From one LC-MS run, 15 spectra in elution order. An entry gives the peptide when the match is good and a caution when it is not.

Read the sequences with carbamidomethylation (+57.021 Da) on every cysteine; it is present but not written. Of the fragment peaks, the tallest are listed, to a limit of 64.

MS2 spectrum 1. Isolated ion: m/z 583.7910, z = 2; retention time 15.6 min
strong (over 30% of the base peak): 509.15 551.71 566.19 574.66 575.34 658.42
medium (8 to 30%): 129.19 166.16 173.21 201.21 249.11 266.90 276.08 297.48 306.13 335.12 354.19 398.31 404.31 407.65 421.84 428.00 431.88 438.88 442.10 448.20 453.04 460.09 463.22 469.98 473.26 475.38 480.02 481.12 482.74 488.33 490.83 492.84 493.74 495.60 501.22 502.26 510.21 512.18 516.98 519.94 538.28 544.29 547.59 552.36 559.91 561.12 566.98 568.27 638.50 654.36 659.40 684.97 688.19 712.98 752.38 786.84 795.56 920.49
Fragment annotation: 335.12 [y2] | 448.20 [y3] | 658.42 [y5] | 795.56 [y6] | 398.31 [y6^2] | 490.83 [y8^2] | 509.15 [b5] | 544.29 [y4-NH3] | 354.19 [b4-H2O] | 574.66 [precursor-H2O^2] | 659.40 [y5 isotope]
Match: EGGQHPLICR
Estimated confidence: highly likely, 90%
Modifications: only the fixed ones
Matched intensity: 31%

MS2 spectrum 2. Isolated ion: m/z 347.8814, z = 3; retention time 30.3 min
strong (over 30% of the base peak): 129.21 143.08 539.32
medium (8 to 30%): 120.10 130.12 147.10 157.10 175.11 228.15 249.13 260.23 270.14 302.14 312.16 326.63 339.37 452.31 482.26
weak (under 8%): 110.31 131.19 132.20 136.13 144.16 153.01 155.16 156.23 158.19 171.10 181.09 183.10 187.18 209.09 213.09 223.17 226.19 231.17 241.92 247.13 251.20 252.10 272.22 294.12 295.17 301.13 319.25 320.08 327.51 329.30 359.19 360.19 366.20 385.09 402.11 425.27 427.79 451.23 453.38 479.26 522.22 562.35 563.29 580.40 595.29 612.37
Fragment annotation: no assignments
Match: unidentified

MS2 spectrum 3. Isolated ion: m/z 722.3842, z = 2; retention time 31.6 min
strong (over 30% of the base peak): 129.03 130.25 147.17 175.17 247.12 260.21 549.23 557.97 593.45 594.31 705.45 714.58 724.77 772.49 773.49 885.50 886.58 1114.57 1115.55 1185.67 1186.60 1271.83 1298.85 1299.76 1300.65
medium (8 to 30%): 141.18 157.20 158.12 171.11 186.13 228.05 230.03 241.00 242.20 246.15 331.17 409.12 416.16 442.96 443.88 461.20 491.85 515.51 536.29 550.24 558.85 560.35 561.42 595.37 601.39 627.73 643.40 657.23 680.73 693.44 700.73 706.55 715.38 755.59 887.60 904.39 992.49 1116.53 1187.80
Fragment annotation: 886.58 [y8] | 536.29 [y11^2] | 657.23 [y14^2] | 714.58 [b8] | 157.20 [y1-H2O] | 416.16 [a5] | 175.17 [y1 or a2] | 443.88 [y8^2 or b10^2] | 715.38 [b8 isotope] | 887.60 [y8 isotope]
Match: MALGAGGRGDRGAVR
Estimated confidence: about even, 55%
Other candidates: LGAEVSAEQGIAAAR via the M+1 peak (less likely, 10%)
The fragments do not clearly separate these candidates.

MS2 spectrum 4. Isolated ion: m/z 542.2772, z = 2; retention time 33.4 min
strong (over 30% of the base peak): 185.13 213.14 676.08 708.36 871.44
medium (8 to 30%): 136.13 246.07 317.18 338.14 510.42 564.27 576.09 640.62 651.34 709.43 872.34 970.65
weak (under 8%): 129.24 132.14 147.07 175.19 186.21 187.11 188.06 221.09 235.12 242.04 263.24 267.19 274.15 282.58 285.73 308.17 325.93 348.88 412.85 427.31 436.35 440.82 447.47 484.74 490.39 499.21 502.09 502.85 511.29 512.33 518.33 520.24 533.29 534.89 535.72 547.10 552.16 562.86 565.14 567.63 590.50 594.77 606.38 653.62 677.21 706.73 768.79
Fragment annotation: 175.19 [y1] | 338.14 [y2] | 564.27 [y4] | 651.34 [y5] | 708.36 [y6] | 871.44 [y7] | 970.65 [y8] | 213.14 [b2] | 520.24 [b5] | 317.18 [y5-H2O^2] | 185.13 [a2] | 533.29 [precursor-H2O^2] | 136.13 [immonium Y] | 565.14 [y4 isotope] | 709.43 [y6 isotope] | 872.34 [y7 isotope]
Match: IVYGSPEYR
Estimated confidence: more likely than not, 75%
Other candidates: VIYGSPEYR (less likely, 20%)
The fragments do not clearly separate these candidates.

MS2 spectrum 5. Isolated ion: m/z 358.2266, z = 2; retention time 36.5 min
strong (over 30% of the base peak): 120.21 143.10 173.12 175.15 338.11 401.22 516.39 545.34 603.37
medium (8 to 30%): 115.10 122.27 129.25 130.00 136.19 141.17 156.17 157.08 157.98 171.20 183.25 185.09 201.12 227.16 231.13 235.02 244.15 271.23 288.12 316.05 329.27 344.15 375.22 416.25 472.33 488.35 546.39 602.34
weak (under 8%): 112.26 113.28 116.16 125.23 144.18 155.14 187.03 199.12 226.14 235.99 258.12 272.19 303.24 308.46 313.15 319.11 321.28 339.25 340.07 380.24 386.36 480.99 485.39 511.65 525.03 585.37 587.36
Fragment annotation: 175.15 [y1] | 288.12 [y2] | 375.22 [y3] | 488.35 [y4] | 545.34 [y5] | 171.20 [b2] | 157.08 [y1-H2O] | 271.23 [y2-NH3] | 143.10 [a2] | 546.39 [y5 isotope]
Match: AVGLSLR
Estimated confidence: more likely than not, 80%

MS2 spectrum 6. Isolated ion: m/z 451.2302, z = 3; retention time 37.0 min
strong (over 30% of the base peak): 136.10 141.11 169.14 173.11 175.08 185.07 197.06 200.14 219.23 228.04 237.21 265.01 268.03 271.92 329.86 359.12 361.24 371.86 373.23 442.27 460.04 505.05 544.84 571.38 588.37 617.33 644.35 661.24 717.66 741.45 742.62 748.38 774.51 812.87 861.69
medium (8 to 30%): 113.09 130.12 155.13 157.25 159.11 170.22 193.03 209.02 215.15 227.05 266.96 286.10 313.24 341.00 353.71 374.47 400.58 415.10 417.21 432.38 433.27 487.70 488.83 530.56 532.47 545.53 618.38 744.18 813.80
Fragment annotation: no assignments
Match: not identified

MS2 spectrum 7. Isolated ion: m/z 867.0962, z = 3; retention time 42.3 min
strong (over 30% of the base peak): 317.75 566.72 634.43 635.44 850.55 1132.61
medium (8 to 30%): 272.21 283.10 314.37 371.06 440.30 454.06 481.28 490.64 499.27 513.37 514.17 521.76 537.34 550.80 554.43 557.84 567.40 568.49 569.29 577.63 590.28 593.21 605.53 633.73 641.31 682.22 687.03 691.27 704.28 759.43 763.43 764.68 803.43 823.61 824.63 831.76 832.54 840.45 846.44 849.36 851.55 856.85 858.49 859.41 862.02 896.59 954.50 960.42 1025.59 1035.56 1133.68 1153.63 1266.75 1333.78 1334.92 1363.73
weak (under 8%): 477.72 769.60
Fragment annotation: no assignments
Match: unidentified

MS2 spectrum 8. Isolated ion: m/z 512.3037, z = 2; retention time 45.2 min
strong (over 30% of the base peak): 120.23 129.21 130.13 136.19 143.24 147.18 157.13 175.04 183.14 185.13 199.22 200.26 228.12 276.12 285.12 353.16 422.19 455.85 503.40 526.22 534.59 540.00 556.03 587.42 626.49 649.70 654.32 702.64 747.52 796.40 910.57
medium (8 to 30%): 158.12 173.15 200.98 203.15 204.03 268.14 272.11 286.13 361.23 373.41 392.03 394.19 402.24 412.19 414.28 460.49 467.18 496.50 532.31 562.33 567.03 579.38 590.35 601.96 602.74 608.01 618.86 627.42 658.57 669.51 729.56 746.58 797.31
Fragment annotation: 147.18 [y1] | 422.19 [y3] | 626.49 [y5] | 796.40 [y7] | 910.57 [y8] | 455.85 [y8^2] | 228.12 [b2] | 285.12 [b3] | 129.21 [y1-H2O] | 268.14 [b3-NH3] | 503.40 [precursor-H2O^2] | 120.23 [immonium F] | 627.42 [y5 isotope] | 797.31 [y7 isotope]
Match: LNGLGFFKK
Estimated confidence: highly likely, 85%
Modifications: none
Matched intensity: 30%

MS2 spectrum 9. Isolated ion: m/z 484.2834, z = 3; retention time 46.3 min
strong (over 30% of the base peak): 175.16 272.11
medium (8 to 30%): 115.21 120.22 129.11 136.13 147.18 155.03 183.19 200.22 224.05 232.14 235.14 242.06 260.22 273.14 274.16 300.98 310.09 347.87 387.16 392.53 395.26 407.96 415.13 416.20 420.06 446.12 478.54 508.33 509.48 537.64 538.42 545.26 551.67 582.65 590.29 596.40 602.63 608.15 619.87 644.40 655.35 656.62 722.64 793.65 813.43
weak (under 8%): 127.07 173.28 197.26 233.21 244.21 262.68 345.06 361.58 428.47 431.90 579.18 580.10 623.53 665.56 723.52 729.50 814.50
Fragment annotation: 175.16 [y1] | 272.11 [y2] | 387.16 [y3] | 545.26 [y5] | 729.50 [y7] | 200.22 [b2] | 722.64 [b7] | 793.65 [b8] | 590.29 [b12^2] | 183.19 [b2-NH3] | 623.53 [a6] | 478.54 [precursor-H2O^3] | 723.52 [b7 isotope]
Match: AQKPILAALSADPR
Estimated confidence: highly likely, 90%
Modifications: none
Matched intensity: 33%

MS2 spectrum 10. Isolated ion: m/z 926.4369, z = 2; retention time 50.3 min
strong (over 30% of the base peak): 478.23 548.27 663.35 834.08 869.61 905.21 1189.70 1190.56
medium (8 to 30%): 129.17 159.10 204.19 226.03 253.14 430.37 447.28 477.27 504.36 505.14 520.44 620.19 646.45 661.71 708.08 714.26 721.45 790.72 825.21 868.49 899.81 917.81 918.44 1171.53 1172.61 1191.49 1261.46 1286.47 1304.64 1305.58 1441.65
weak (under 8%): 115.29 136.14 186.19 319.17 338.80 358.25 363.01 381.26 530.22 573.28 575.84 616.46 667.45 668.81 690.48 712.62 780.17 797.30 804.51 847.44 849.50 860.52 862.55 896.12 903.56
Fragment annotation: no assignments
Match: none found

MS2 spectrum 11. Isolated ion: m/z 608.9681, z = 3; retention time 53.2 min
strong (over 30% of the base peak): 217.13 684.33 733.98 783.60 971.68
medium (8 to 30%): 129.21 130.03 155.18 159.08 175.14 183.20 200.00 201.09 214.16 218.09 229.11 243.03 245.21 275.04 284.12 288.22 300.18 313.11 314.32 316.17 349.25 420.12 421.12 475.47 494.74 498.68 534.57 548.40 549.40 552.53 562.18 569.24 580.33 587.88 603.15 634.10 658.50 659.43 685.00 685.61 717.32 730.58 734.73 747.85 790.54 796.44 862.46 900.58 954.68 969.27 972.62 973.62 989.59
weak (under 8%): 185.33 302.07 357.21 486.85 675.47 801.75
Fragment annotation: 175.14 [y1] | 288.22 [y2] | 302.07 [y4^2] | 717.32 [y5] | 494.74 [y7^2] | 552.53 [y8^2] | 634.10 [y9^2] | 684.33 [y10^2] | 733.98 [y11^2] | 783.60 [y12^2] | 862.46 [y14^2] | 675.47 [y10-H2O^2]
Match: TGTVVTYDDRNWELR
Estimated confidence: almost certain, 99%
Modifications: none
Matched intensity: 30%

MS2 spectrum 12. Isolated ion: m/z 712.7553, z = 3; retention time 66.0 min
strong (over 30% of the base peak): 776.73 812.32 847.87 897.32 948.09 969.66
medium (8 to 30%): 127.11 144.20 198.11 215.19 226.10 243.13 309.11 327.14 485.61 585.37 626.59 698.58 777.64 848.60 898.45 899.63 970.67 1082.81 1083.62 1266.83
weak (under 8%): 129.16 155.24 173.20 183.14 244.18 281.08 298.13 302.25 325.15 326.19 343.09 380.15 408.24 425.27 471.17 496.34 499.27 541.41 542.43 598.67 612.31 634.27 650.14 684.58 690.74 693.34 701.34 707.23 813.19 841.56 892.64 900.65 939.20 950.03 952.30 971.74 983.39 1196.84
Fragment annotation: no assignments
Match: unassigned

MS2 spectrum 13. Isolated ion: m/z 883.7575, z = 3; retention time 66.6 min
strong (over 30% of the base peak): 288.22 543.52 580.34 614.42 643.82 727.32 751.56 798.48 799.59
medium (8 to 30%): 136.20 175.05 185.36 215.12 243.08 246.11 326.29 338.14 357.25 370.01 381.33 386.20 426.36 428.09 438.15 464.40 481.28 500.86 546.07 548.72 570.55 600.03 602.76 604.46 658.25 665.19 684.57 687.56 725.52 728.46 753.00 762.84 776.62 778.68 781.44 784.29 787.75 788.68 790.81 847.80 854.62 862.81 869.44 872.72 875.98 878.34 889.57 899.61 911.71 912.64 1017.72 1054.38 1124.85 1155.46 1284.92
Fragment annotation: 175.05 [y1] | 288.22 [y2] | 614.42 [y5] | 727.32 [y6] | 798.48 [y7] | 911.71 [y8] | 665.19 [y12^2] | 338.14 [b3] | 854.62 [b7] | 428.09 [b7^2] | 386.20 [y3-NH3] | 580.34 [b5-H2O] | 1017.72 [b8 or y18-H2O^2] | 136.20 [immonium Y] | 728.46 [y6 isotope] | 799.59 [y7 isotope]
Match: VTHLFQQYGCSEAGCIAINPDLR
Estimated confidence: almost certain, 99%
Modifications: only the fixed ones
Matched intensity: 35%

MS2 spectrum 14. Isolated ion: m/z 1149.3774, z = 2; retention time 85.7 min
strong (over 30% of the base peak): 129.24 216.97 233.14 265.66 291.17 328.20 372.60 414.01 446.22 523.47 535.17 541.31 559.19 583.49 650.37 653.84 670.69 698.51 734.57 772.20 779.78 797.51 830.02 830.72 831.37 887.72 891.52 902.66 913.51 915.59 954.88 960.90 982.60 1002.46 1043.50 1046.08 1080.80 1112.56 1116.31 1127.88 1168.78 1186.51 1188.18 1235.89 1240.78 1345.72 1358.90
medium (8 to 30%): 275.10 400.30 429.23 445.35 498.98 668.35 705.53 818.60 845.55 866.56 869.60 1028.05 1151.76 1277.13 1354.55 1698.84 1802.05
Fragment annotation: no assignments
Match: no confident match

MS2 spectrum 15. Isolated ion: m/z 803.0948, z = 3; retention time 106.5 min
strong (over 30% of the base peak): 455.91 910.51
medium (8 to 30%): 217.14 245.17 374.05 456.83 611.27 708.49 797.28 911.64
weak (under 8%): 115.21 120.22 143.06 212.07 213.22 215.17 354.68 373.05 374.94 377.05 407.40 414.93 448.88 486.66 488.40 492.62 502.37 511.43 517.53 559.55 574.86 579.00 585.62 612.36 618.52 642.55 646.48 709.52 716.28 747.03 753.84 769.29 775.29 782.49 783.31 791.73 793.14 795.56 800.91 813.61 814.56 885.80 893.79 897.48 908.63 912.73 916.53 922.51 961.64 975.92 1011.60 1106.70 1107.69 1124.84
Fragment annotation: 517.53 [y5] | 813.61 [y8] | 910.51 [y9] | 455.91 [y9^2] | 642.55 [y12^2] | 1011.60 [b10] | 1124.84 [b11] | 611.27 [b12^2] | 795.56 [y8-H2O] | 797.28 [precursor-H2O^3] | 120.22 [immonium F] | 814.56 [y8 isotope] | 911.64 [y9 isotope]
Match: VGTGSTFTLFLPFEPPAQALTGR
Estimated confidence: about even, 55%

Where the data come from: Sample organism: Methylorubrum extorquens PA1. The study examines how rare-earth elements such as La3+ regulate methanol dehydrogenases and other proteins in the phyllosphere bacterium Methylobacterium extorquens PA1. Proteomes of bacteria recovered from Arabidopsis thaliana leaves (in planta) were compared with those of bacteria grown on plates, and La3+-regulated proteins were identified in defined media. The sample: strain: PA1; material: bacterial cells. The proteins underwent trypsin digestion. Which instrument and fragmentation? Orbitrap Fusion and HCD. Fragments were measured at unit resolution, so match them within 0.5 m/z.